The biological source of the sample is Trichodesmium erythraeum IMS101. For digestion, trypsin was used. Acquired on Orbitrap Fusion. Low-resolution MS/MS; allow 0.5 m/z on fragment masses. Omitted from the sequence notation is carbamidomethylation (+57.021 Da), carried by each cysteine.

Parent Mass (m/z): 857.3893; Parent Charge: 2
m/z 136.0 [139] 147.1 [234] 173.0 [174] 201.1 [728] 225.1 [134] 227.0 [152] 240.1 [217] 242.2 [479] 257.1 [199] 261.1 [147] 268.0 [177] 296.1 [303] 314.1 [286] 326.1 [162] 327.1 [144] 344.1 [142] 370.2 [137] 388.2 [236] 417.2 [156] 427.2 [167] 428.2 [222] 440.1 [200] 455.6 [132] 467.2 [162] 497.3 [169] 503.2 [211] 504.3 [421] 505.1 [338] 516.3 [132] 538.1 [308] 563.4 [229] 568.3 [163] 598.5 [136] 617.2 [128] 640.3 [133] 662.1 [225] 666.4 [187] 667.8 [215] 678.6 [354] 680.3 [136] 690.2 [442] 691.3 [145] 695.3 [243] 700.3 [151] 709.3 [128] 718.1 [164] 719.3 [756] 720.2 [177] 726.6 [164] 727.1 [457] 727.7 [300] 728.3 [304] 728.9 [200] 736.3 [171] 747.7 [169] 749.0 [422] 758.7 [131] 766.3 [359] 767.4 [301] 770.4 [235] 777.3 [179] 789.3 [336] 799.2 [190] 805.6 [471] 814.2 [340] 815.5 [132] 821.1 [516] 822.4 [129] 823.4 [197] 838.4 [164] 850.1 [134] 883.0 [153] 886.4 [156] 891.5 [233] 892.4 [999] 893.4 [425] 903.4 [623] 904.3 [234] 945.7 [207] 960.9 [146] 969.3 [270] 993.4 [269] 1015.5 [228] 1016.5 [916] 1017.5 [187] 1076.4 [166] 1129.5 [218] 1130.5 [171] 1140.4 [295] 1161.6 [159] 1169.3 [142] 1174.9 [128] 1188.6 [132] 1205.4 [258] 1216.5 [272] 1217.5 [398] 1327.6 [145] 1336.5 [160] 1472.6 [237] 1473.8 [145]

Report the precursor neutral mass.
In daltons, 1712.764, from (m/z − 1.00728) × 2.

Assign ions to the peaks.
mz,ion
147.1,y1 +K
388.2,y3 +LQ
503.2,y4 +D
666.4,y5 +Y
892.4,y7 +PE
993.4,y8 +T
497.3,y8^2+
1140.4,y9 +M(ox)
201.1,b2 +EA
314.1,b3 +I
822.4,b7
257.1,y2-H2O
370.2,y3-H2O
777.3,y6-H2O
296.1,b3-H2O
427.2,b4-H2O
173.0,a2
417.2,a4
136.0,immonium Y
893.4,y7 M+1

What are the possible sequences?
EAIMEM(ox)TPEYDLQK (99%)